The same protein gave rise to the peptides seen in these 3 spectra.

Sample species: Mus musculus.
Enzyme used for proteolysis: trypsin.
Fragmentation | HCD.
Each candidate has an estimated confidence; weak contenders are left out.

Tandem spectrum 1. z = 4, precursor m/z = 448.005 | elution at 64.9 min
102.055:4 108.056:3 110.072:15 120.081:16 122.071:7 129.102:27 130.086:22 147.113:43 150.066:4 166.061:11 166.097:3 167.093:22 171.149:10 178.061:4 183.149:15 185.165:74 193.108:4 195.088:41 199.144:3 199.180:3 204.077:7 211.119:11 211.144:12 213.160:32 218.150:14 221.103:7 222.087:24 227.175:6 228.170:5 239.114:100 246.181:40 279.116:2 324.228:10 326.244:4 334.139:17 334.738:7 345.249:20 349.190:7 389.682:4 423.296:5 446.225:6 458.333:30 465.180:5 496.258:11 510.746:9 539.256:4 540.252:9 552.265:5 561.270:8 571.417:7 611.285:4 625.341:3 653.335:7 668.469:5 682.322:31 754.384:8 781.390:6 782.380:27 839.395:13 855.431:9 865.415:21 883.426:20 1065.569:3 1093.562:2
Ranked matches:
1) THPGNRDLETPIIVVK - 0.99
Ions assigned: 239.114 [b2]; 147.113 [y1]; 246.181 [y2]; 458.333 [y4]; 129.102 [y1-H2O]; 130.086 [y1-NH3]; 345.249 [y3]; 110.072 [Imm-H]; 211.119 [a2]; 324.228 [int(PII)]; 510.746 [b9 2+]; 540.252 [int(PGNRD)]; 561.270 [b10 2+]; 653.335 [int(PGNRDL)]; 334.738 [y6 2+]; 221.103 [b2-H2O]; 571.417 [y5]; 446.225 [b8 2+]; 423.296 [int(PIIV)]; 668.469 [y6]; 228.170 [y2-H2O]; 552.265 [b10-H2O 2+]; 326.244 [int(IIV)]; 102.055 [Imm-E]; 389.682 [b7 2+]

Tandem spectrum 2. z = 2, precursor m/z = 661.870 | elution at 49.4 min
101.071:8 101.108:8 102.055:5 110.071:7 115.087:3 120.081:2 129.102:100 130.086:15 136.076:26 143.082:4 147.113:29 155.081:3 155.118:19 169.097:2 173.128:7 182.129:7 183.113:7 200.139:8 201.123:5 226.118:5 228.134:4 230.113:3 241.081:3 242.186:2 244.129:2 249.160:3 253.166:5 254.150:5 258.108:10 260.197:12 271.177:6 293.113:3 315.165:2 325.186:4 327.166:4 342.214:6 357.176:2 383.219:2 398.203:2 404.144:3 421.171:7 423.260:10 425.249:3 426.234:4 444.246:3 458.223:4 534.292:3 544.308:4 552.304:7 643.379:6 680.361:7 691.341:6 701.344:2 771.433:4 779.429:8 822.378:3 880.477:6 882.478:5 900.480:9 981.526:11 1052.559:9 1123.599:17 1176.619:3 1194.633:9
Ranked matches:
1) KAAATTVQEYLK - 0.99
Ions assigned: 129.102 [y1-H2O]; 147.113 [y1]; 136.076 [Imm-Y]; 1123.599 [y10]; 130.086 [y1-NH3]; 260.197 [y2]; 981.526 [y8]; 423.260 [y3]; 258.108 [int(QE)]; 1194.633 [y11]; 1052.559 [y9]; 900.480 [b9]; 101.108 [a1]; 200.139 [b2]; 101.071 [Imm-Q]; 779.429 [y6]; 680.361 [y5]; 182.129 [b2-H2O]; 183.113 [b2-NH3]; 173.128 [int(TV-CO)]; 421.171 [int(QEY)]; 552.304 [y4]; 342.214 [b4]; 271.177 [b3]; 643.379 [b7]; 880.477 [y7]; 201.123 [int(TV)]; 254.150 [b3-NH3]; 226.118 [int(AAT-H2O)]; 253.166 [b3-H2O]; 102.055 [Imm-E]; 426.234 [b5-NH3]; 143.082 [int(AA)]; 228.134 [int(VQ)]; 325.186 [b4-NH3]; 771.433 [b8]; 544.308 [b6]; 458.223 [int(TVQE)]; 230.113 [int(QE-CO)]; 293.113 [int(EY)]; 115.087 [int(AA-CO)]; 425.249 [b5-H2O]; 1176.619 [b11]; 534.292 [y4-H2O]; 315.165 [int(AAAT)]; 357.176 [int(VQE)]; 242.186 [y2-H2O]; 244.129 [int(AAT)]

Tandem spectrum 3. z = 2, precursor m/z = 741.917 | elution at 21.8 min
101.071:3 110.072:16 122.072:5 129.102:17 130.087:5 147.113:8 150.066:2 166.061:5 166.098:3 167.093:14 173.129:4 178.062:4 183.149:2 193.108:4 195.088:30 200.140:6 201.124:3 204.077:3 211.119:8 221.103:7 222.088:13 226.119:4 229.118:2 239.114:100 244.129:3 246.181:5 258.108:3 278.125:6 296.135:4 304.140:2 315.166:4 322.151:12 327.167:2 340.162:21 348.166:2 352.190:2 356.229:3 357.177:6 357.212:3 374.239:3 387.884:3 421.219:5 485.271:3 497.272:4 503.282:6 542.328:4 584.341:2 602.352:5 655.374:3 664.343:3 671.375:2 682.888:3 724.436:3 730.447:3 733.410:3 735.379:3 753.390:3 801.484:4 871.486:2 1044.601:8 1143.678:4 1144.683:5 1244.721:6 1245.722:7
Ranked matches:
1) THTVGSVAKVEQVK - 0.99
Ions assigned: 239.114 [b2]; 340.162 [b3]; 129.102 [y1-H2O]; 110.072 [Imm-H]; 322.151 [b3-H2O]; 147.113 [y1]; 211.119 [a2]; 1044.601 [y10]; 1245.722 [y12 13C]; 221.103 [b2-H2O]; 357.177 [int(VEQ)]; 503.282 [y4]; 1244.721 [y12]; 200.140 [int(AK)]; 602.352 [y5]; 130.087 [y1-NH3]; 1144.683 [y11 13C]; 421.219 [b4-H2O]; 246.181 [y2]; 1143.678 [y11]; 315.166 [int(GSVA)]; 801.484 [y7]; 173.129 [int(TV-CO)]; 226.119 [int(VGS-H2O)]; 730.447 [y6]; 201.124 [int(TV)]; 374.239 [y3]; 357.212 [y3-NH3]; 258.108 [int(EQ)]; 485.271 [y4-H2O]; 356.229 [y3-H2O]; 735.379 [b8-H2O]; 753.390 [b8]; 244.129 [int(VGS)]; 733.410 [prec-NH3 2+]; 101.071 [Imm-Q]; 664.343 [b7-H2O]; 584.341 [y5-H2O]; 229.118 [int(VE)]

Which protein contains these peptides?
Villin-1 (Vil1, Q62468).

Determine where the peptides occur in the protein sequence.
THTVGSVAKVEQVK (361-374), KAAATTVQEYLK (672-683), THPGNRDLETPIIVVK (684-699).

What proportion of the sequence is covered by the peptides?
Coverage by residue: 42 of 827 (5%).